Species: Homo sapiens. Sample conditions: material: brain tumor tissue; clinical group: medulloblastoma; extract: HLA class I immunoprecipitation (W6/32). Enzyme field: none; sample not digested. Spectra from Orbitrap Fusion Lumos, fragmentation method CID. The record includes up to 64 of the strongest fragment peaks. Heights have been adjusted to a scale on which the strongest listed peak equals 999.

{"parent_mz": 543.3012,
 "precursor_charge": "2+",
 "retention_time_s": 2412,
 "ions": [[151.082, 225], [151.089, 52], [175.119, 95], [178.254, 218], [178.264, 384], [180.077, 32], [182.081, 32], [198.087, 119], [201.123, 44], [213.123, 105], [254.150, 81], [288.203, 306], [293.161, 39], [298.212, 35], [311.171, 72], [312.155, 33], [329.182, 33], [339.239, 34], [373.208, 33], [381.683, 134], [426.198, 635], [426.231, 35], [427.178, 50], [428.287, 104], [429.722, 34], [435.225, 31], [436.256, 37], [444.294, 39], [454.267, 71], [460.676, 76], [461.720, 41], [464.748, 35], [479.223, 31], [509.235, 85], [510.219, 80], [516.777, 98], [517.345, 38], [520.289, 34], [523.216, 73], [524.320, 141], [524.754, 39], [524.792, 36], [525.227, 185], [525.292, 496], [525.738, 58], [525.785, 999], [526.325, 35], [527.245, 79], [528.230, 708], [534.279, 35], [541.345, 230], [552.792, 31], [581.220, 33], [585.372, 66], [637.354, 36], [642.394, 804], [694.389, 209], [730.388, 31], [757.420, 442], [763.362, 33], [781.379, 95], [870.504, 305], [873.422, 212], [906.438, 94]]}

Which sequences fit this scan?
QSIDTPGVIR
Confidence: 0.99

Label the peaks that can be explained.
- y1, 175.119
- b2-H2O, 198.087
- int SI, 201.123
- int PGV, 254.150
- y2, 288.203
- b3-H2O, 311.171
- b3-NH3, 312.155
- b3, 329.182
- b4-H2O, 426.198
- b4-NH3, 427.178
- y4, 444.294
- y5-NH3, 524.320
- b5-H2O, 527.245
- b5-NH3, 528.230
- y5, 541.345
- y6, 642.394
- y7, 757.420
- b8-NH3, 781.379
- y8, 870.504

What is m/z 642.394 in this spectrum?
The signal at m/z 642.394 corresponds to y6, namely the last 6 residues (TPGVIR), charge 1+.

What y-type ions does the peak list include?
y1, y2, y4, y5, y6, y7 and y8.

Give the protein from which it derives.
Paired amphipathic helix protein Sin3b (SIN3B, O75182), residues 75 to 84.

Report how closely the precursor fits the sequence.
Error +0.2 ppm vs. calculated m/z 543.3011.